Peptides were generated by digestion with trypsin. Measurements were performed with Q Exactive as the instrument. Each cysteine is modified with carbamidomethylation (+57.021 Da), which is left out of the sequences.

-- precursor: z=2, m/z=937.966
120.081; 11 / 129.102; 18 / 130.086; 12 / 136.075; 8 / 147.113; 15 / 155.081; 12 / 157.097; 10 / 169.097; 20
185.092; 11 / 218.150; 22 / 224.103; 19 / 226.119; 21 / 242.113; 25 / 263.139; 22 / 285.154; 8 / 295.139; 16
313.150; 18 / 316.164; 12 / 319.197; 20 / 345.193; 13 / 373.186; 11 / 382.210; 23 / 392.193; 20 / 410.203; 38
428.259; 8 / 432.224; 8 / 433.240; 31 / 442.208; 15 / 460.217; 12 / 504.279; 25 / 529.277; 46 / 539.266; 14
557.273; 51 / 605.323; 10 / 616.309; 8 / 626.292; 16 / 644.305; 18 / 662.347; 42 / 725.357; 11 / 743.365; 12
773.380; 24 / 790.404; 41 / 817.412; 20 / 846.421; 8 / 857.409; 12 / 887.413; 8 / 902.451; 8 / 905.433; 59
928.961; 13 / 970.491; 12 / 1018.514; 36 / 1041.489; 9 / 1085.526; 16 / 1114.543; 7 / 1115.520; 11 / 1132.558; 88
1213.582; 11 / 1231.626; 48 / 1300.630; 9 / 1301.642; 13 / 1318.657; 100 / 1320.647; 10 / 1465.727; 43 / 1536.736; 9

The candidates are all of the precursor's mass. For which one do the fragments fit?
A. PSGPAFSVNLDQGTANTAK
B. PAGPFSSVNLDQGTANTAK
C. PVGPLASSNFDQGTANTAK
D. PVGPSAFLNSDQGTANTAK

PSGPAFSVNLDQGTANTAK, listed as A. b and y ions with a match: 25 for A, 23 for B, 12 for C and 12 for D.

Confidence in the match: 0.99
Assigned peaks:
1318.657,y13
1132.558,y11
905.433,y9
557.273,b6
1231.626,y12
529.277,a6
1465.727,y14
662.347,y7
790.404,y8
410.203,b5
1018.514,y10
433.240,y4
242.113,b3
504.279,y5
773.380,y8-17
382.210,a5
218.150,y2
226.119,int GPA
392.193,b5-18
169.097,int PA
319.197,y3
817.412,y16^2
224.103,b3-18
129.102,y1-18
313.150,int SGPA
644.305,b7
1085.526,b11
626.292,b7-18
147.113,y1
928.961,precursor-18^2
1301.642,y13-17
743.365,b8
970.491,b10
316.164,int PAF
155.081,int GP
857.409,b9
130.086,y1-17
725.357,b8-18
185.092,b2
120.081,imm F
373.186,int GPAF
1213.582,b12
605.323,y6
157.097,a2
887.413,y9-18
616.309,a7
1114.543,y11-18